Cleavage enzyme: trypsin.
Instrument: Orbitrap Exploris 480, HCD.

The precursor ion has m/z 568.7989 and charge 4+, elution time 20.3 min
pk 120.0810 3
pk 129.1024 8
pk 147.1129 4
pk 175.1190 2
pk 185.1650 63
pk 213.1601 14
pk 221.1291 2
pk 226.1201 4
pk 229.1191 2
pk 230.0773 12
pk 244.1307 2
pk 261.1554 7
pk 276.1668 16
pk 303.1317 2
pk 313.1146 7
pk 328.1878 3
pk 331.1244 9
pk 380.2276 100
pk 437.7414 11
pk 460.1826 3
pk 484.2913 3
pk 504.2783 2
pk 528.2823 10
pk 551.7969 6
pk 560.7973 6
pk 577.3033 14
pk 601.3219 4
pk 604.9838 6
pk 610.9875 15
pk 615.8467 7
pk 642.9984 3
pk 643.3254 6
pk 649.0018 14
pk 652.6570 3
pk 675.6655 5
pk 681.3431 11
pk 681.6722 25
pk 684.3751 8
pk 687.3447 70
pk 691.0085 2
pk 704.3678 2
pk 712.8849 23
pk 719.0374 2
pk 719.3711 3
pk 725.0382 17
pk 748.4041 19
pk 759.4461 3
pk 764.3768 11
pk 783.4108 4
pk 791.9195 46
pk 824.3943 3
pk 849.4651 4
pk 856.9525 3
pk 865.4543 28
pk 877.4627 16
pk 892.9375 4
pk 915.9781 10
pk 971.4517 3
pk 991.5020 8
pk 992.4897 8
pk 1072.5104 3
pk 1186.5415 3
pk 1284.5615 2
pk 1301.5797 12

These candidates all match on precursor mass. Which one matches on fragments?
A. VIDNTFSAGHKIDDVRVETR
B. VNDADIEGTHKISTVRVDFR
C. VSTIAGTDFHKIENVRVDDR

Candidate A. Matched b and y ions per candidate: 22 for A, 2 for B and 2 for C.

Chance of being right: 0.99
Labelled peaks: 120.0810 -> immonium F | 175.1190 -> y1 | 185.1650 -> a2 | 213.1601 -> b2 | 229.1191 -> internal-ID | 230.0773 -> internal-DN | 244.1307 -> y4-17^2+ | 276.1668 -> y2 | 313.1146 -> internal-DNT-18 | 328.1878 -> b3 | 331.1244 -> internal-DNT | 380.2276 -> y6^2+ | 437.7414 -> y7^2+ | 484.2913 -> internal-VRVE | 504.2783 -> y4 | 528.2823 -> y14^3+ | 551.7969 -> y9^2+ | 577.3033 -> y15^3+ | 610.9875 -> y16^3+ | 615.8467 -> y10^2+ | 649.0018 -> y17^3+ | 684.3751 -> y11^2+ | 687.3447 -> y18^3+ | 704.3678 -> y12-17^2+ | 712.8849 -> y12^2+ | 725.0382 -> y19^3+ | 748.4041 -> y13^2+ | 759.4461 -> y6 | 783.4108 -> y14-17^2+ | 791.9195 -> y14^2+ | 865.4543 -> y15^2+ | 915.9781 -> y16^2+